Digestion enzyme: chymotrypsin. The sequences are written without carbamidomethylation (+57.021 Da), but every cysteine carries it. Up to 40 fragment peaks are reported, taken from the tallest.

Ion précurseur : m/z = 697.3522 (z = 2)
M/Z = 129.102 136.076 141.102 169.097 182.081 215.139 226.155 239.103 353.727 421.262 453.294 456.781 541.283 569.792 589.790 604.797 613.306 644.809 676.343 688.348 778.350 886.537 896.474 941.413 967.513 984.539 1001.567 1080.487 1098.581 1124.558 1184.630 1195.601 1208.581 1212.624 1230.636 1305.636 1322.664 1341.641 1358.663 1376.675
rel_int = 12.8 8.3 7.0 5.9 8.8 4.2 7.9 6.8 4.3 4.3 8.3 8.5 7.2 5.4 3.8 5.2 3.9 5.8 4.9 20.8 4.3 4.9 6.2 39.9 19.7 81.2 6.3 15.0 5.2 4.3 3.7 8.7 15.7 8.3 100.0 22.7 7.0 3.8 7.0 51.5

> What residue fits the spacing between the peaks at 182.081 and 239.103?
The gap amounts to 57.022; the matching residue is glycine (G) at residue mass 57.021.

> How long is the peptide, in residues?
Number of residues: 12.

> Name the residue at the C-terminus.
The residue is tyrosine (Y).

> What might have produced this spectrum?
APKRPRYDNGGY (prob. 0.99)

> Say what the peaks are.
b8 984.539 | y8 941.413 | y11-NH3 1305.636 | parent-H2O^2+ 688.348 | b8-NH3 967.513 | y10-NH3 1208.581 | y9-NH3 1080.487 | y1 182.081 | b11-NH3 1195.601 | Y immonium 136.076 | b4 453.294 | b11 1212.624 | internal PK 226.155 | b9-NH3^2+ 541.283 | a2 141.102 | y11 1322.664 | y2 239.103 | b2 169.097 | b10-NH3^2+ 569.792 | y10-NH3^2+ 604.797 | b9 1098.581 | b6^2+ 353.727 | y10^2+ 613.306 | a11 1184.630

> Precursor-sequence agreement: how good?
The computed m/z is 697.3522; the error is therefore 0.0 ppm.